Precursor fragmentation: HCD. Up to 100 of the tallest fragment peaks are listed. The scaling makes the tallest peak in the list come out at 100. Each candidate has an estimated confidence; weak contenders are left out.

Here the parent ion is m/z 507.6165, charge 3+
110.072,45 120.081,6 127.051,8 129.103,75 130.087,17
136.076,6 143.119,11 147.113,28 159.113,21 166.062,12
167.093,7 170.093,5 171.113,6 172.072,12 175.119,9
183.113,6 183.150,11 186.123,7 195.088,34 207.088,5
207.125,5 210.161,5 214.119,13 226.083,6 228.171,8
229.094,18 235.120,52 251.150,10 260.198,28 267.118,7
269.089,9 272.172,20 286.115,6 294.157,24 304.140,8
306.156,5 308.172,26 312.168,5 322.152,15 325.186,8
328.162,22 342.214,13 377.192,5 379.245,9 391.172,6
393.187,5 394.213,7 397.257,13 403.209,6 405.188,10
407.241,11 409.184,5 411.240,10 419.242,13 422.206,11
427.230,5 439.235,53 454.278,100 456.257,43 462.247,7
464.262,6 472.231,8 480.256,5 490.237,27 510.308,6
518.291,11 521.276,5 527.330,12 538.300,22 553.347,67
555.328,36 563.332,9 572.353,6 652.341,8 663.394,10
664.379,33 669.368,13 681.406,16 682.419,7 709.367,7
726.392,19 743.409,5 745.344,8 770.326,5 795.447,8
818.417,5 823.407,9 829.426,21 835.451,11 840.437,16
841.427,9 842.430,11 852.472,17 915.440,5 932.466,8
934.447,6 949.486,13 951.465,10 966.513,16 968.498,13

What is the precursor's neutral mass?
Multiplying (m/z − 1.00728) by 3 gives a neutral mass of 1519.828 Da.

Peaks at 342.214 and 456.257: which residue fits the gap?
The difference is 114.043, which corresponds to asparagine (N), residue mass 114.043.

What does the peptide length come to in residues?
It has 14 residues.

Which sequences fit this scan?
KVNNVNGNQVGHLK
Probability correct: 0.99

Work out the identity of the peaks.
ion	m/z
immonium H	110.072
y(1)-H2O	129.103
y(1)-NH3	130.087
y(1)	147.113
int. GH-CO	167.093
int. NG	172.072
int. VN-CO	186.123
int. GH	195.088
b(2)-H2O	210.161
int. VN	214.119
b(2)	228.171
int. NN	229.094
int. HL	251.150
y(2)	260.198
int. NGN	286.115
int. VGH	294.157
int. GHL	308.172
b(3)-NH3	325.186
int. VNN	328.162
b(3)	342.214
y(3)-H2O	379.245
y(3)	397.257
int. VGHL	407.241
int. VNNV	427.230
b(4)-NH3	439.235
y(4)	454.278
b(4)	456.257
a(5)	527.330
b(5)-NH3	538.300
y(5)	553.347
b(5)	555.328
b(6)-NH3	652.341
y(6)-NH3	664.379
b(6)	669.368
y(6)	681.406
b(7)-NH3	709.367
b(7)	726.392
y(7)	795.447
b(8)-NH3	823.407
y(8)-NH3	835.451
b(8)	840.437
y(8)	852.472
y(9)-NH3	949.486
b(9)-NH3	951.465
y(9)	966.513
b(9)	968.498

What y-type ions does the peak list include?
y1, y2, y3, y4, y5, y6, y7, y8 and y9.

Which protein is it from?
Helicase-like transcription factor (HLTF, Q14527), residues 99 to 112.